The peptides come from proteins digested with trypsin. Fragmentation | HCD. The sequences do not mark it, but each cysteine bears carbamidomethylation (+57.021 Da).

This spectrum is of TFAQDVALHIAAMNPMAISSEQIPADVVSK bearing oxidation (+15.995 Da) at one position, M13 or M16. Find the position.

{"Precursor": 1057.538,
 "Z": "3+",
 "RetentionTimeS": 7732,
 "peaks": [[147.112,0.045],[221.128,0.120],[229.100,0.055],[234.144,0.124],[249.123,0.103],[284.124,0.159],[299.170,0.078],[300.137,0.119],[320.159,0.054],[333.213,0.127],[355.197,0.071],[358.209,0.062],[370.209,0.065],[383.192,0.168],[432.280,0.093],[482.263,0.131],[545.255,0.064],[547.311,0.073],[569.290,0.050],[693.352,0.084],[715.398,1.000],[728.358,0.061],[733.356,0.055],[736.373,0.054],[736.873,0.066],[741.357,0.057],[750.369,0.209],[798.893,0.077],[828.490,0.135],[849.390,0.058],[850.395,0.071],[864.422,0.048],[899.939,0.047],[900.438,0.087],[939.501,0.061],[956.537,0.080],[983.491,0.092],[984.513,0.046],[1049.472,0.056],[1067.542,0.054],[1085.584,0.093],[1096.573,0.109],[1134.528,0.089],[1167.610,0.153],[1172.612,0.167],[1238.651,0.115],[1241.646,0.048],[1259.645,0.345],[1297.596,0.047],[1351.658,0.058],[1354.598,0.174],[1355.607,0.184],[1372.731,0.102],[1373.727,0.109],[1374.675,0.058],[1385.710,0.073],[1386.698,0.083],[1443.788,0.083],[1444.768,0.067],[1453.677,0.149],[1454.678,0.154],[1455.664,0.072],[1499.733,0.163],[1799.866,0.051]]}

Site assignment: M13 (TFAQDVALHIAAM(ox)NPMAISSEQIPADVVSK). M13, not M16, is consistent with b13^2 at 693.352, b14^2 at 750.369 and b14 at 1499.733.

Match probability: 0.99
Fragment matches: y7 715.398, y12 1259.645, b14^2 750.369, int PADV 383.192, y11 1172.612, b14 1499.733, int PAD 284.124, b11 1167.610, y8 828.490, int PADVV 482.263, y3 333.213, y2 234.144, a2 221.128, int PMA 300.137, b12 1238.651, y13+i 1373.727, b10 1096.573, b2 249.123, y13 1372.731, y4 432.280, y10 1085.584, b9 983.491, b17^2+i 900.438, b13^2 693.352, y14 1443.788, y9 956.537, b15^2 798.893, y5 547.311, b13 1385.710, y7^2 358.209, y9-NH3 939.501, b14-H2O^2 741.357, b7 733.356, int PM 229.100, b3 320.159, int PADVVS 569.290, b16^2 864.422, y12-H2O 1241.646, b17^2 899.939, y1 147.112